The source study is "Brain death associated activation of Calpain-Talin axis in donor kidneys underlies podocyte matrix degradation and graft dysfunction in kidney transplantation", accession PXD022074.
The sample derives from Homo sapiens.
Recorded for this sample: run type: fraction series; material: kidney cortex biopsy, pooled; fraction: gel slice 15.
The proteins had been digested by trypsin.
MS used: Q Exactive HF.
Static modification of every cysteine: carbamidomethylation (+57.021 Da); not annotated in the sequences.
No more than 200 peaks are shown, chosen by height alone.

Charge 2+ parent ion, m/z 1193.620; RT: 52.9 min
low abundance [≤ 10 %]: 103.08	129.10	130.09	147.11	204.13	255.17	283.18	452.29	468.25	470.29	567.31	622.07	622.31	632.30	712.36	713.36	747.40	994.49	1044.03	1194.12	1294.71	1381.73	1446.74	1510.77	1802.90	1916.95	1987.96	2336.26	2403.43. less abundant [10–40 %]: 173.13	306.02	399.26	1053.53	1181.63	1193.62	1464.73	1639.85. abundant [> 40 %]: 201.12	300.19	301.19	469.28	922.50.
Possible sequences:
#1 SIVVANYEESIKMPINEPAPGK: 99%
Modified residues: none
Bonds covered: 17 of 21
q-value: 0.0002
Protein: 4-hydroxyphenylpyruvate dioxygenase (HPD, P32754)
Position in protein: 226-247
Species: Homo sapiens
Annotated peaks: 129.10 = y1-H2O+ | 130.09 = y1-NH3+ | 147.11 = y1+ | 173.13 = a2+ | 201.12 = b2+ | 204.13 = y2+ | 283.18 = y3-H2O+ | 300.19 = b3+ | 301.19 = y3+ | 399.26 = b4+ | 452.29 = b5-H2O+ | 469.28 = y5+ | 470.29 = b5+ | 567.31 = b6-NH3+ | 712.36 = y7+ | 713.36 = y7+ isotope | 747.40 = b7+ | 922.50 = y9+ | 994.49 = y18++ | 1044.03 = y19++ | 1053.53 = y10+ | 1181.63 = y11+ | 1193.62 = precursor++ | 1194.12 = precursor++ isotope | 1294.71 = y12+ | 1381.73 = y13+ | 1446.74 = b13-H2O+ | 1464.73 = b13+ | 1510.77 = y14+ | 1639.85 = y15+ | 1802.90 = y16+ | 1916.95 = y17+ | 1987.96 = y18+